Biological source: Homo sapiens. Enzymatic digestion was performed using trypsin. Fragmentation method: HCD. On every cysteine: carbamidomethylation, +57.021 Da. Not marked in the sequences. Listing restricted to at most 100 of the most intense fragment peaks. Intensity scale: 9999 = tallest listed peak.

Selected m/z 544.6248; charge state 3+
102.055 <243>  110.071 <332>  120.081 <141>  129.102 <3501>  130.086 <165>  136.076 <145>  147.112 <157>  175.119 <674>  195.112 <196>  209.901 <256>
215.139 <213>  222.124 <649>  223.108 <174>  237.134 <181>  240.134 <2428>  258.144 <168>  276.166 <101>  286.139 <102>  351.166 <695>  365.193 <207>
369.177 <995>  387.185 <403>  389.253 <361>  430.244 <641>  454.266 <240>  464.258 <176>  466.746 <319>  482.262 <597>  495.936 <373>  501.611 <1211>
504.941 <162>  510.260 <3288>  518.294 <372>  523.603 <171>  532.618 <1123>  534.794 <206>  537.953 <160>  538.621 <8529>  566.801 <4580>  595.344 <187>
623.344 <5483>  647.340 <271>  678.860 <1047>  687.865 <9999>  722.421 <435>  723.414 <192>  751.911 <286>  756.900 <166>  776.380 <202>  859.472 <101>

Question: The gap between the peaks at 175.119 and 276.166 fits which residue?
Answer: They sit 101.047 apart, and that matches threonine (T) (residue mass 101.048).

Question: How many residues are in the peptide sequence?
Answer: Residue count: 13.

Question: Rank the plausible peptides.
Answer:
1) EKELLSREEELTR (prob. 0.99)

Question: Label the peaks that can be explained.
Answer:
- y11 2+, 687.865
- p-H2O 3+, 538.621
- y10 2+, 623.344
- y9 2+, 566.801
- y8 2+, 510.260
- b2-H2O, 240.134
- y12 3+, 501.611
- b11 2+, 678.860
- b3-H2O, 369.177
- y1, 175.119
- b4-H2O, 482.262
- b3, 387.185
- y4, 518.294
- y3, 389.253
- y7 2+, 466.746
- y12 2+, 751.911
- y5, 647.340
- a1, 102.055
- LT internal, 215.139
- y6, 776.380
- b5-H2O, 595.344
- b2, 258.144
- y2, 276.166